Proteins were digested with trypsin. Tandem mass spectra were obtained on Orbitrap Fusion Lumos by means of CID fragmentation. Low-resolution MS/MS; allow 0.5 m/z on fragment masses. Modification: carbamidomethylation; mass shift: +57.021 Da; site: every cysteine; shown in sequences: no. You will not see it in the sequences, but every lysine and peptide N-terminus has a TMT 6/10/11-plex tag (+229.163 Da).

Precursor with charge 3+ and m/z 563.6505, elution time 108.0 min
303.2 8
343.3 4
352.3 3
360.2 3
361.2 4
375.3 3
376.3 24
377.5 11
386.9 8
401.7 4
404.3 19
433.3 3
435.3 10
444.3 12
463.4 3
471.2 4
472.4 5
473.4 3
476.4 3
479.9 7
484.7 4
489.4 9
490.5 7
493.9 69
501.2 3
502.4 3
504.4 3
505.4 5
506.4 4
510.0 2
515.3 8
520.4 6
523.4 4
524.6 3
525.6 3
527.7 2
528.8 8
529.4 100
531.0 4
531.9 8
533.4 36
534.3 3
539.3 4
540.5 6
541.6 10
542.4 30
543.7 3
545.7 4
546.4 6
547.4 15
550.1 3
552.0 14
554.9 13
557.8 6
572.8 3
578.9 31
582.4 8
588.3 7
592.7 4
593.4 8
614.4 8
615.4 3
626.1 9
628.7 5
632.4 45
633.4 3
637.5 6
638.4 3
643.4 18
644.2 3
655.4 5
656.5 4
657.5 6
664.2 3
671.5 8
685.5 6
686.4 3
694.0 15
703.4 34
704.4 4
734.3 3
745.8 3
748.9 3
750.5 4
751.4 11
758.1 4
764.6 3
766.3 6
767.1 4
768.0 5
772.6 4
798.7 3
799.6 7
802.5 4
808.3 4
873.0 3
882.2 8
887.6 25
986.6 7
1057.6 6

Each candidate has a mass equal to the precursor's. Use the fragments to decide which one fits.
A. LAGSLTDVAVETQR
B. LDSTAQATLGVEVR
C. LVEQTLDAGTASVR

A. Matched ions (b and y): 17 for A, 5 for B and 3 for C.

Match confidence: 99%
Peak labels: y2 at 303.2, y3 at 404.3, y4 at 533.4, y5 at 632.4, y6 at 703.4, y7 at 802.5, b1 at 343.3, b5 at 671.5, b6 at 772.6, b7 at 887.6, b7^2 at 444.3, b8 at 986.6, b8^2 at 493.9, b9 at 1057.6, b9^2 at 529.4, b10^2 at 578.9, b11^2 at 643.4, b12^2 at 694.0, y4-H2O at 515.3, y5-H2O at 614.4, b4-H2O at 540.5, b7-H2O^2 at 435.3, y4 13C at 534.3, y5 13C at 633.4, y6 13C at 704.4